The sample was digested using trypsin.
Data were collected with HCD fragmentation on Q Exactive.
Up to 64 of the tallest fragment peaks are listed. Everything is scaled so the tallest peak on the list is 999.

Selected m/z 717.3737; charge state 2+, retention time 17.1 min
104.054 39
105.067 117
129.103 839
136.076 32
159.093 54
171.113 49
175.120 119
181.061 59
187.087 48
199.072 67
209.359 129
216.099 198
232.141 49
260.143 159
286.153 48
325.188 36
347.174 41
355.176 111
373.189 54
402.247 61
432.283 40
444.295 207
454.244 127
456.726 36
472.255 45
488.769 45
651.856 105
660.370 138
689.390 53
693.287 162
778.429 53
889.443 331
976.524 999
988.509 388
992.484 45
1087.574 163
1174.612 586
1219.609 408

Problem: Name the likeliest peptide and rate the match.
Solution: MKSVVNDTDGIVR
Confidence in the match: secure, 99%

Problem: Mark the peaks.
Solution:
y11+	1174.612
y9+	988.509
y8+	889.443
y4+	444.295
y10+	1087.574
b2+	260.143
y6+	660.370
y1+	175.120
y12++	651.856
b3+	347.174
imm M	104.054

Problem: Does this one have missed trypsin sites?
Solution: 1 altogether: after K2.

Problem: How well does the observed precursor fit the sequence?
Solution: Calculation gives m/z 717.3745, hence an error of -1.1 ppm.

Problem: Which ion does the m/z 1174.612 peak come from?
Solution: It is y11+ at m/z 1174.612: the last 11 residues (SVVNDTDGIVR), charge 1+.